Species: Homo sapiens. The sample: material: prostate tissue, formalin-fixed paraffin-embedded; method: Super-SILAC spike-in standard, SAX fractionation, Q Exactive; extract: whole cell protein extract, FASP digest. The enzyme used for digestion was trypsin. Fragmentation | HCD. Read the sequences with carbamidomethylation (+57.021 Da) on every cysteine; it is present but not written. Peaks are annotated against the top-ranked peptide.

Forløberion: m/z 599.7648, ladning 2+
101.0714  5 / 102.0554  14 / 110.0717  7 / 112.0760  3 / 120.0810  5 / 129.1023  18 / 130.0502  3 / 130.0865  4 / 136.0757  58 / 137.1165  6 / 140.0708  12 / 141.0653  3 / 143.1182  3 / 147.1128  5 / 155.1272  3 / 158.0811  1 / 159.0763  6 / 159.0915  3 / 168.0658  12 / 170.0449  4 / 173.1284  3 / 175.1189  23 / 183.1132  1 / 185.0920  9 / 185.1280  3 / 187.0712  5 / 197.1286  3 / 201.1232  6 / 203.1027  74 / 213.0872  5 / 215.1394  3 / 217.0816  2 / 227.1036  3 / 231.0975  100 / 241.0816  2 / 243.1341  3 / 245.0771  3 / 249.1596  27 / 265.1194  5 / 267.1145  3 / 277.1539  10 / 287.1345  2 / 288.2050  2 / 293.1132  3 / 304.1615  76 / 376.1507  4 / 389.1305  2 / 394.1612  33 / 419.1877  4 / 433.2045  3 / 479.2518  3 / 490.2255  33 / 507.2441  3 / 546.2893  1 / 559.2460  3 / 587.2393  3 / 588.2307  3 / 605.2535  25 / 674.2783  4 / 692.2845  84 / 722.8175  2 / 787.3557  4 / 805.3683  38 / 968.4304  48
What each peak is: 102.0554 imm(E); 136.0757 imm(Y); 159.0763 int. N[+0.9840]A-CO; 173.1284 int. LS-CO; 175.1189 y1; 183.1132 int. LS-H2O; 187.0712 int. N[+0.9840]A; 201.1232 int. LS; 203.1027 a2; 213.0872 b2-H2O; 217.0816 int. DE-CO; 231.0975 b2; 245.0771 int. DE; 249.1596 int. YL-CO; 265.1194 int. EY-CO; 277.1539 int. YL; 287.1345 y2-NH3; 293.1132 int. EY; 304.1615 y2; 376.1507 b3-H2O; 389.1305 int. SN[+0.9840]AD; 394.1612 b3; 419.1877 y3; 479.2518 a4; 490.2255 y4; 507.2441 b4; 587.2393 y5-H2O; 588.2307 y5-NH3; 605.2535 y5; 674.2783 y6-H2O; 692.2845 y6; 787.3557 y7-H2O; 805.3683 y7; 968.4304 y8
Top candidate: TEYLSN[+0.9840]ADER, 99%
Modified residues: deamidation on N6 | Theoretical neutral mass: 1197.5150 Da | Bond coverage: 8 of 9 | Source protein: Cytoplasmic dynein 1 heavy chain 1 (DYNC1H1, Q14204) | Position in protein: 3550-3559 | Neutral mass: 1197.515 Da | Order not shown by the fragments: T1-E2